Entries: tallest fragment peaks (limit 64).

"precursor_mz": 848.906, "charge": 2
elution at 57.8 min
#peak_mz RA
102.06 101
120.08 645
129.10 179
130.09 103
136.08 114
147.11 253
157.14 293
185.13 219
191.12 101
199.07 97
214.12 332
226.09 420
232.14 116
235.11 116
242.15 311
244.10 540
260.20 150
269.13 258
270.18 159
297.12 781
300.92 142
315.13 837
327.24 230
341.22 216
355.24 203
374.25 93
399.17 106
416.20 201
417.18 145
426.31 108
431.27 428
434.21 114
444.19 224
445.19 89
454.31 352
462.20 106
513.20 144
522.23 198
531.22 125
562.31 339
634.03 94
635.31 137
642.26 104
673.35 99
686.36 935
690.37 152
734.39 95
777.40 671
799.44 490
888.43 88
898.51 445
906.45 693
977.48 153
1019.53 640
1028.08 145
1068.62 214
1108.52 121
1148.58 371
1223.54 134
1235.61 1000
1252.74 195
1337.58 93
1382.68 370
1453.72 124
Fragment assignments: 147.11: y1 | 260.20: y2 | 374.25: y3 | 431.27: y4 | 562.31: y5 | 690.37: y6 | 777.40: y7 | 906.45: y8 | 1019.53: y9 | 1148.58: y10 | 1235.61: y11 | 1382.68: y12 | 1453.72: y13 | 244.10: b2 | 315.13: b3 | 462.20: b4 | 129.10: y1-18 | 130.09: y1-17 | 673.35: y6-17 | 888.43: y8-18 | 226.09: b2-18 | 297.12: b3-18 | 444.19: b4-18 | 531.22: b5-18 | 102.06: a1 | 434.21: a4 | 235.11: internal FS | 416.20: internal MGNL | 120.08: immonium F
Ranked matches:
1. ENAFSELESQMGNLK | 0.99
Modified residues: none; Chemical formula: C71H113N19O27S; Calculated mass: 1695.7774 Da; Intensity explained: 58%; Order not shown by the fragments: E1-N2

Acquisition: Sample details: material: bacterial cells; medium: meat simulation medium; time: exponential growth phase. The proteins had been digested by trypsin. Spectra were recorded on Q Exactive HF-X using HCD fragmentation.